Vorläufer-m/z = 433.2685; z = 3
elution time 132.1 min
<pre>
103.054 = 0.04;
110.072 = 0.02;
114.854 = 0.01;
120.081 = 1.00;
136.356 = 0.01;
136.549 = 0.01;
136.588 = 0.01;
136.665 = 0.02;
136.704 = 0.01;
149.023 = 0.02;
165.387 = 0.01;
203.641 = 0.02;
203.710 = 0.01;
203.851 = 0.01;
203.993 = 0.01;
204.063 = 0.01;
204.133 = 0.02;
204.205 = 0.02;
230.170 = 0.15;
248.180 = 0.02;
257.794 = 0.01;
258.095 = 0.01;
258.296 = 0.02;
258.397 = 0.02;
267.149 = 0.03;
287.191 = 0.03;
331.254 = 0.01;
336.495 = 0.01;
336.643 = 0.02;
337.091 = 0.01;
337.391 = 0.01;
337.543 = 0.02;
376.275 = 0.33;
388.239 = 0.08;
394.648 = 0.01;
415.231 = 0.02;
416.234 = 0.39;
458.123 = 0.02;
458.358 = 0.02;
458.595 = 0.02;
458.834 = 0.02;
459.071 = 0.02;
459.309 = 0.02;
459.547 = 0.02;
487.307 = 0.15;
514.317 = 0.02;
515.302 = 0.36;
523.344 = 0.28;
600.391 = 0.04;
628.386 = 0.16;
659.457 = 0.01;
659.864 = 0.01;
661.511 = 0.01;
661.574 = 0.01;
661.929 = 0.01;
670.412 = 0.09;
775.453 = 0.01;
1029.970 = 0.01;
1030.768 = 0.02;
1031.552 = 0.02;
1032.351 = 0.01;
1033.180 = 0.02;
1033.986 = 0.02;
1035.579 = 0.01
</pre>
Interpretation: [TMT6plex]-GEVLFFK[TMT6plex], likely; or [TMT6plex]-GEVIFFK[TMT6plex], long shot
Leucine and isoleucine cannot be told apart here.
Fragment matches (first sequence): 120.081 (imm(F)) | 230.170 (whole tag) | 287.191 (b1) | 376.275 (y1) | 388.239 (a2) | 416.234 (b2) | 487.307 (a3) | 515.302 (b3) | 523.344 (y2) | 600.391 (a4) | 628.386 (b4) | 670.412 (y3) | 775.453 (b5)

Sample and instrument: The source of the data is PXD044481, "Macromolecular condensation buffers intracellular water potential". Organism(s): Mus musculus. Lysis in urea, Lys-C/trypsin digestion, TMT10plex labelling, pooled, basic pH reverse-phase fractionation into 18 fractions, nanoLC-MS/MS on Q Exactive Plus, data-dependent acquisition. Sample details: material: primary lung fibroblasts; tmt channels: control, hypoosmotic, hyperosmotic, low temperature, high temperature (duplicates) mixed in one run. Digestion of the proteins employed trypsin. Note that fragmentation was by HCD.